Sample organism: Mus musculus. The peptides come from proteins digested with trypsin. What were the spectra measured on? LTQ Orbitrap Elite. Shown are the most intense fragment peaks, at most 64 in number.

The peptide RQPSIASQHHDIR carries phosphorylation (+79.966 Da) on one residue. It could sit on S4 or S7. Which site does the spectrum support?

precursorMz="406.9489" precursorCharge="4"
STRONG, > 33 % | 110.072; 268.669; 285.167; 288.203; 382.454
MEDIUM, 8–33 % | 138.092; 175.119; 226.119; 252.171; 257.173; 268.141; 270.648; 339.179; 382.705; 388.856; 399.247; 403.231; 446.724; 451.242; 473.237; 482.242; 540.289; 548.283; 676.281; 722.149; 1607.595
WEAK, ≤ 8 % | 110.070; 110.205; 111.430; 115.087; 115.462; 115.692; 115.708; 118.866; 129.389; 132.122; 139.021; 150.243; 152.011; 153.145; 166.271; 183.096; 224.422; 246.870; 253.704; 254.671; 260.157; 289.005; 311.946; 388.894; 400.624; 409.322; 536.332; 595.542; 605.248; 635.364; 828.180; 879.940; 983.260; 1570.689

The site that agrees with y7²⁺ at 446.724 and y8²⁺ at 482.242 is S4 and not S7. With the modification at S4, the peptide reads RQPS(+79.97)IASQHHDIR.

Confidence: 99%
Matched peaks:
| m/z | ion |
|---|---|
| 175.119 | y1 |
| 288.203 | y2 |
| 403.231 | y3 |
| 540.289 | y4 |
| 270.648 | y4²⁺ |
| 339.179 | y5²⁺ |
| 446.724 | y7²⁺ |
| 482.242 | y8²⁺ |
| 285.167 | b2 |
| 473.237 | y8-H2O²⁺ |
| 268.141 | b2-NH3 |
| 451.242 | b4-H3PO4 |
| 635.364 | b6-H3PO4 |
| 257.173 | a2 |
| 382.454 | prec-H3PO4⁴⁺ |
| 226.119 | QP internal |
| 110.072 | imm. H |
| 382.705 | prec-H3PO4⁴⁺ iso1 |